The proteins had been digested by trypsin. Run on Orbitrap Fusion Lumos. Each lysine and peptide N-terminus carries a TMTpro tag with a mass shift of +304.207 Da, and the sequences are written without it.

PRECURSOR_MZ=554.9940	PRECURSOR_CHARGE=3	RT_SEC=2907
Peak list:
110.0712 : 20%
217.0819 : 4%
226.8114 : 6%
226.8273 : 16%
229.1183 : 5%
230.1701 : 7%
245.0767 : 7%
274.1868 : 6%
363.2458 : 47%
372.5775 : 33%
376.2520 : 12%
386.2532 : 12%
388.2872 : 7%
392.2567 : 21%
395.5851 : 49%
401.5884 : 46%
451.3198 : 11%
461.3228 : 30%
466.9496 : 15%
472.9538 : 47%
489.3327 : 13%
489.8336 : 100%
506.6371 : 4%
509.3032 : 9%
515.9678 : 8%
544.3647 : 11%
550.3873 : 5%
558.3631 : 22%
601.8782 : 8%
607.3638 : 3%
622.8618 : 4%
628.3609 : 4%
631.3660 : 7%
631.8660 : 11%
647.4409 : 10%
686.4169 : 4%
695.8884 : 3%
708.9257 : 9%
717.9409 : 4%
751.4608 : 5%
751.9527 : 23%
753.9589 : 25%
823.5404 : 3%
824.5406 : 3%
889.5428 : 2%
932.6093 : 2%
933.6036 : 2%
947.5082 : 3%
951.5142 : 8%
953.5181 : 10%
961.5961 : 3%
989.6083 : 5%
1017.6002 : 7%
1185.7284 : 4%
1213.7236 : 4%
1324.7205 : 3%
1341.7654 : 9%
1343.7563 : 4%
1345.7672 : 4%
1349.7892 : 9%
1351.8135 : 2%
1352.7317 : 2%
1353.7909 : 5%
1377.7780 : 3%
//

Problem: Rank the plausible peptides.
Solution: ALKGHSVDEV (confidence 98%)

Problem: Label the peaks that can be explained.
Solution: b1 = 376.2520, b2 = 489.3327, b3^2 = 461.3228, b4^2 = 489.8336, b5^2 = 558.3631, b6^2 = 601.8782, b8^2 = 708.9257, y2-H2O = 229.1183, b6-NH3 = 1185.7284, H immonium = 110.0712
Looks chimeric with: LREVSQPVK/3 at m/z 555.35, with y1 = 451.3198, y2 = 550.3873, y3 = 647.4409, b5 = 889.5428, y6 = 961.5961, b6 = 1017.6002, b8 = 1213.7236